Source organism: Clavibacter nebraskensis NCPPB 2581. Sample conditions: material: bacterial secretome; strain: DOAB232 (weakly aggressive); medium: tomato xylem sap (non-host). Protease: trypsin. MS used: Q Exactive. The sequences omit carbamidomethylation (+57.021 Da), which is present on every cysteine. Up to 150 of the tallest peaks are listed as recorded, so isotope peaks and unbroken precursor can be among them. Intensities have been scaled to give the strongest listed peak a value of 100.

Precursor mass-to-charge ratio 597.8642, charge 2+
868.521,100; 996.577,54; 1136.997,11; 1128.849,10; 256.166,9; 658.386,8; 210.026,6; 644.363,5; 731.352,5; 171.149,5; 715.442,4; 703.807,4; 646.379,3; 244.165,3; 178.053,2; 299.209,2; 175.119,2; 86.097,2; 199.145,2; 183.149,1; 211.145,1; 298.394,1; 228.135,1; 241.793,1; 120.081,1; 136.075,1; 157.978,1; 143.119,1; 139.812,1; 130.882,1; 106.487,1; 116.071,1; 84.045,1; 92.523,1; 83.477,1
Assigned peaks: imm. L/I (86.097), a2 (171.149), y1 (175.119), int PI-CO (183.149), b2 (199.145), int PI (211.145), int VGA (228.135), b3 (256.166), y6 (658.386), y8 (868.521), y10 (996.577)
Shortlist: {"VVGAPIIVVGDR": "good"}
Molecular formula: C54H95N15O15; Calculated monoisotopic mass: 1193.7132 Da; Precursor error: +0.5 ppm; Share of listed intensity explained: 75%; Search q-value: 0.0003; Organism: Clavibacter nebraskensis; Observed mass: 1193.714 Da